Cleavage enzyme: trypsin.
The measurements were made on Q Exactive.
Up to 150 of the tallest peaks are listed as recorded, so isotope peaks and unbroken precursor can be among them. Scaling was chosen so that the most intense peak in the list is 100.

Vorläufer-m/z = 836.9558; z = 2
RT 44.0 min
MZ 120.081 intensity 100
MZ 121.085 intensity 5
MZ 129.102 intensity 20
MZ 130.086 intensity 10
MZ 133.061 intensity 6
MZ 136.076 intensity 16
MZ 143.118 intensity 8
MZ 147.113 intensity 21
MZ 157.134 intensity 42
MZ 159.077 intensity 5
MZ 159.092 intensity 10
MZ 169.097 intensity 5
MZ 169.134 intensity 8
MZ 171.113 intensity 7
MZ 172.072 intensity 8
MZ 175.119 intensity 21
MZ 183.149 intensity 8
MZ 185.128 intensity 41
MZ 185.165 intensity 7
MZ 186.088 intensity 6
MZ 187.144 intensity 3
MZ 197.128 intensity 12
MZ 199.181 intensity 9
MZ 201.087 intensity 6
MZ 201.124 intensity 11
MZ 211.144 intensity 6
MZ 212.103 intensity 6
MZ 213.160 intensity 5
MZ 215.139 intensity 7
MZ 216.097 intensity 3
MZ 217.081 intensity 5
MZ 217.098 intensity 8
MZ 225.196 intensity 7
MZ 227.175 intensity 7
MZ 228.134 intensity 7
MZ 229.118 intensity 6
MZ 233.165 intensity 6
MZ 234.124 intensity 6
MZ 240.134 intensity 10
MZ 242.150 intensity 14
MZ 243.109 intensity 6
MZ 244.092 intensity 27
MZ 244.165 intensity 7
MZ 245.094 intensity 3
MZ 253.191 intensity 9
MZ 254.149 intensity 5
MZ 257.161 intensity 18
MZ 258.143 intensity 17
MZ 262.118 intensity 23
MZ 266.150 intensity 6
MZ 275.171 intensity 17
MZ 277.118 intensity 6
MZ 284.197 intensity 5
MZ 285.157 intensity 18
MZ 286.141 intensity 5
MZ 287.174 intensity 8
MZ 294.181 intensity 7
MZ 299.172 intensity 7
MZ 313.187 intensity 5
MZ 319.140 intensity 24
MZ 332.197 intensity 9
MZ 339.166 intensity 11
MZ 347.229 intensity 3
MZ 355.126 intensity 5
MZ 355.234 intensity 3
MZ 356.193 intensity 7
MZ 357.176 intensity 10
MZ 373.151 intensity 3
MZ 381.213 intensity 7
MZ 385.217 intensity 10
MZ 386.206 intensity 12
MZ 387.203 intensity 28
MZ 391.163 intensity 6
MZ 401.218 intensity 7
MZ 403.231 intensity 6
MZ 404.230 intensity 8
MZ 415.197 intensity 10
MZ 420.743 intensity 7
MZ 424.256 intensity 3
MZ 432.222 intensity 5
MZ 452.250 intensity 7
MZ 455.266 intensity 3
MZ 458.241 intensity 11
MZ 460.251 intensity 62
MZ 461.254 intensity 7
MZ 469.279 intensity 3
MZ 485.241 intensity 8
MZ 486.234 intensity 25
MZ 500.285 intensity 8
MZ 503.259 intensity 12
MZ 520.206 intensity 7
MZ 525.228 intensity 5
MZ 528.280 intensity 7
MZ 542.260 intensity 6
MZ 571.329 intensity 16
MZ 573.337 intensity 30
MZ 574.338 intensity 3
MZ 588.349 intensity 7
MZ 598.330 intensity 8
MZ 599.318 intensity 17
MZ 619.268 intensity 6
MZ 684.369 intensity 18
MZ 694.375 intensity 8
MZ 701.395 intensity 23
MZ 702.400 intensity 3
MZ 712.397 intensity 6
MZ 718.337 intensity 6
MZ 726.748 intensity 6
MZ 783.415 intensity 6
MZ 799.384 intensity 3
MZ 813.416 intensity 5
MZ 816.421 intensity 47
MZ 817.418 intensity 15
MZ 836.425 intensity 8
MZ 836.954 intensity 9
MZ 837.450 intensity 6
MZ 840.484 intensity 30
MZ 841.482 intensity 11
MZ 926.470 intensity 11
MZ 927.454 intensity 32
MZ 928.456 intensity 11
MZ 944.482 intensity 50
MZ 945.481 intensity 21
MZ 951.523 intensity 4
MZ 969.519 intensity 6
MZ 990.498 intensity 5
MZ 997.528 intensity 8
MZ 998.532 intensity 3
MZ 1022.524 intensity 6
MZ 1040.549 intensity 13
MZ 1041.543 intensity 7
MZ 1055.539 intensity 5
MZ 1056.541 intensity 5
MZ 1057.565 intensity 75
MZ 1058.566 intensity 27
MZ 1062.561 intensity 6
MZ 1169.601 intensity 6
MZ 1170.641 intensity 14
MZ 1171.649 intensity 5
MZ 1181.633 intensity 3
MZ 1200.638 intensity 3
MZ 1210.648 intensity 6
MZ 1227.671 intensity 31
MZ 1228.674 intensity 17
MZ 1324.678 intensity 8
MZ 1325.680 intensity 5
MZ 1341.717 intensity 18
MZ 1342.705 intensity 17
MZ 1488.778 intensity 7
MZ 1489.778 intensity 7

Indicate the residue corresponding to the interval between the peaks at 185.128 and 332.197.
The distance between the peaks is 147.069, which fits the residue mass of phenylalanine (F), 147.068.

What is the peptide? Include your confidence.
ALFNGLLQDQLGQQK
Probability correct: 99%

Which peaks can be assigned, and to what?
120.081 imm. F, 1057.565 y9, 460.251 y4, 944.482 y8, 816.421 y7, 157.134 a2, 185.128 b2, 927.454 y8-17, 1227.671 y11, 573.337 y5, 244.092 int. QD, 1058.566 y9 M+1, 486.234 b5-17, 319.140 int. FNG, 701.395 y6, 262.118 int. FN, 147.113 y1, 945.481 y8 M+1, 129.102 y1-18, 1341.717 y12, 285.157 int. NGL, 684.369 y6-17, 257.161 y2-18, 258.143 y2-17, 1228.674 y11 M+1, 599.318 b6-17, 275.171 y2, 817.418 y7 M+1, 242.150 int. LQ, 1170.641 y10, 503.259 b5, 386.206 y3-17, 928.456 y8-17 M+1, 926.470 y8-18, 130.086 y1-17, 357.176 int. LQD, 385.217 y3-18, 836.954 parent^2, 199.181 int. LL-28, 332.197 b3, 1324.678 y12-17, 172.072 int. NG, 143.118 int. GL-28, 598.330 b6-18, 1488.778 y13, 461.254 y4 M+1, 299.172 int. QLG, 171.113 int. GL, 1489.778 y13 M+1, 227.175 int. LL, 712.397 b7-17, 1210.648 y11-17, 837.450 parent^2 M+1, 186.088 int. GQ, 403.231 y3, 234.124 int. FN-28, 1171.649 y10 M+1, 121.085 imm. F M+1, 432.222 int. LFNG, 284.197 int. GLL, 1325.680 y12-17 M+1, 216.097 int. QD-28, 355.234 int. LLQ, 574.338 y5 M+1, 245.094 int. QD M+1, 702.400 y6 M+1

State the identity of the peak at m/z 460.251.
m/z 460.251 is identified as y4, representing the last 4 residues (GQQK), charge 1+.

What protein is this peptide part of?
Regulator of RpoS (rssB, A0A2T9QFI6), residues 221 to 235.